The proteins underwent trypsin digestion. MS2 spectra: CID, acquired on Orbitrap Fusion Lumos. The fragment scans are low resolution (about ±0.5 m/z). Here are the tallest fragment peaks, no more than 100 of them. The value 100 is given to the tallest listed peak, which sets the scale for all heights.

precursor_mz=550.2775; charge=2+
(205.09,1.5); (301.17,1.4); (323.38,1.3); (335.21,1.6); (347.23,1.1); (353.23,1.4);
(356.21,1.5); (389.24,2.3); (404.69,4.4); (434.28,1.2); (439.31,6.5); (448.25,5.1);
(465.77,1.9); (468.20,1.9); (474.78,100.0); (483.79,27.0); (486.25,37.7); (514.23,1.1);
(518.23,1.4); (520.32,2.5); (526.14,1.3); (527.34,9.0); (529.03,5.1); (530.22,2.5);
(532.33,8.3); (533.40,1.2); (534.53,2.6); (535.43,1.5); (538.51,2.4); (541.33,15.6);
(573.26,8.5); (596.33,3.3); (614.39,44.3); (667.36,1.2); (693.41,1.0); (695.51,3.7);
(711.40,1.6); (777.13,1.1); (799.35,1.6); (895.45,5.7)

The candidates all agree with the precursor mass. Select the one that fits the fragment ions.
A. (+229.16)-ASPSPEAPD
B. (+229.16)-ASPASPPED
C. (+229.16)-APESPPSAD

It is C, (+229.16)-APESPPSAD.

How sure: 99%
Peak assignments: 614.39 = b4; 486.25 = y5; 541.33 = p-H2O^2+; 527.34 = b3; 573.26 = y6; 895.45 = b7; 596.33 = b4-H2O; 389.24 = y4; 711.40 = b5; 205.09 = y2